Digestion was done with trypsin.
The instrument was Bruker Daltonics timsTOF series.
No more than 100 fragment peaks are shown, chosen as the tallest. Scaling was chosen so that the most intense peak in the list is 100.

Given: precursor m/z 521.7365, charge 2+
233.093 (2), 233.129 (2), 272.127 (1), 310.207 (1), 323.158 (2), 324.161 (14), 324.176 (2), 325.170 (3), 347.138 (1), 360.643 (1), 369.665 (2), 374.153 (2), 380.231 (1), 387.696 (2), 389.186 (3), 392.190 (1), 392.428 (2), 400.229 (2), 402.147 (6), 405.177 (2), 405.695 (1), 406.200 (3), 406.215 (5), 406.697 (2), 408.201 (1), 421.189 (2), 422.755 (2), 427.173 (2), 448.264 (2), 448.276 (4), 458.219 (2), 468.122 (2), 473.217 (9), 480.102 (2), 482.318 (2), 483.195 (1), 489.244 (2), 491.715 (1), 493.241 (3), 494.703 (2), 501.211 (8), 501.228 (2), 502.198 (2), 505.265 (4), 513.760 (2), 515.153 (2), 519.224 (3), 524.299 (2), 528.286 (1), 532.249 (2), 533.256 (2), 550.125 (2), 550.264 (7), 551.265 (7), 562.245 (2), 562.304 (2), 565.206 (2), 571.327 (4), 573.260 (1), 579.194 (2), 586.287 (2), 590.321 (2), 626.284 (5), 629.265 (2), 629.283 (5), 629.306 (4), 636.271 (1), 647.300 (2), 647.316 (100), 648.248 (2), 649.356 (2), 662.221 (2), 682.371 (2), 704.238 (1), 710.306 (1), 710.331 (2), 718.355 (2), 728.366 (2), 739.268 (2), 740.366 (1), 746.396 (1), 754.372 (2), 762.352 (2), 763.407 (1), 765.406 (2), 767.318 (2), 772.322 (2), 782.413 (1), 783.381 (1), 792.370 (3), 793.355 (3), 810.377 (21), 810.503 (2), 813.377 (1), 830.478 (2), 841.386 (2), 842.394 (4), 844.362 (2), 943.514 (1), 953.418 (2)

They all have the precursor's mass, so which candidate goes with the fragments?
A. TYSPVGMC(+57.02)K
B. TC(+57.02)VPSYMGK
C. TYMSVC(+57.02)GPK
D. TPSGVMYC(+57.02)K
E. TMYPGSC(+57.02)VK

TMYPGSC(+57.02)VK, option E.

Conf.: 99%
Assignments: 647.32 = y6, 810.38 = y7, 324.16 = y6 2+, 501.21 = PGSC(+57.02)V internal, 550.26 = y5, 406.22 = y3, 629.31 = y6-H2O, 493.24 = y4, 389.19 = y3-NH3, 793.36 = y7-NH3, 792.37 = y7-H2O, 532.25 = y5-H2O, 405.18 = YPGS internal, 233.09 = b2, 347.14 = SC(+57.02)V internal, 405.70 = y7 2+